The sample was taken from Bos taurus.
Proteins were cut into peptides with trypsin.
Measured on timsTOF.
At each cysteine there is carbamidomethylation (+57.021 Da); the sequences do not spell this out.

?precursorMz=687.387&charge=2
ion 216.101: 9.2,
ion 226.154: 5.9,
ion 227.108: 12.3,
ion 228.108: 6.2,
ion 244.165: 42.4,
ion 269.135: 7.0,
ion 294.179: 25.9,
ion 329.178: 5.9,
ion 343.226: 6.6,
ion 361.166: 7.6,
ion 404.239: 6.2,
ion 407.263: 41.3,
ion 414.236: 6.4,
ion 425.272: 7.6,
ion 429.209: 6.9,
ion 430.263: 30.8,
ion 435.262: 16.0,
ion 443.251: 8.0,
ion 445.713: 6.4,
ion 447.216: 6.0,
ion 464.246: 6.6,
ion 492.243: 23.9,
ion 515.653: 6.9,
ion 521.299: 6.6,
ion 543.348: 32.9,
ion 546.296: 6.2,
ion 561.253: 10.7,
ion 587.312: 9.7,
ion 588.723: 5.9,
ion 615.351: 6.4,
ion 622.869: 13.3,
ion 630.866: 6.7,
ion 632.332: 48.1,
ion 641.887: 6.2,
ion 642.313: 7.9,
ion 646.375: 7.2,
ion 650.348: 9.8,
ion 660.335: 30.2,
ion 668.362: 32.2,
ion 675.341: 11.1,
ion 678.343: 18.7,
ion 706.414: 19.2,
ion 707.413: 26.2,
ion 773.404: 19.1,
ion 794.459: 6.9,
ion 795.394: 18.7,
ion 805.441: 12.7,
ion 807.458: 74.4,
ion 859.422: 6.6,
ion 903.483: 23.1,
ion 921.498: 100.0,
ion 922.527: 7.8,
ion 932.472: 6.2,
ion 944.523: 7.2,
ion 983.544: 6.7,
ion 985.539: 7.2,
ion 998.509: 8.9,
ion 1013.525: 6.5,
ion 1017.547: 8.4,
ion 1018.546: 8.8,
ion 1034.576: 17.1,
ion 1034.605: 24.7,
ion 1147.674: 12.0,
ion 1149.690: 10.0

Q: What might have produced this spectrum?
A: EPLINTYISVPK (very high)

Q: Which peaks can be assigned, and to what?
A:
226.15 y2-H2O
244.17 y2
404.24 y7++
430.26 y4
435.26 b4-H2O
492.24 internal-INTY
543.35 y5
622.87 y11++
650.35 b6-H2O
668.36 b6
706.41 y6
807.46 y7
903.48 y8-H2O
921.50 y8
944.52 b8
1013.53 b9-H2O
1017.55 y9-NH3
1018.55 y9-NH3 M+1
1034.58 y9
1147.67 y10

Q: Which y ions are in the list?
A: y2, y4, y5, y6, y7, y8, y9, y10 and y11.

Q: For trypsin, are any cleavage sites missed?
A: No site was missed.

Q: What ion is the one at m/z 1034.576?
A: m/z 1034.576 is assigned as y9, that is, the last 9 residues (INTYISVPK), charge 1+.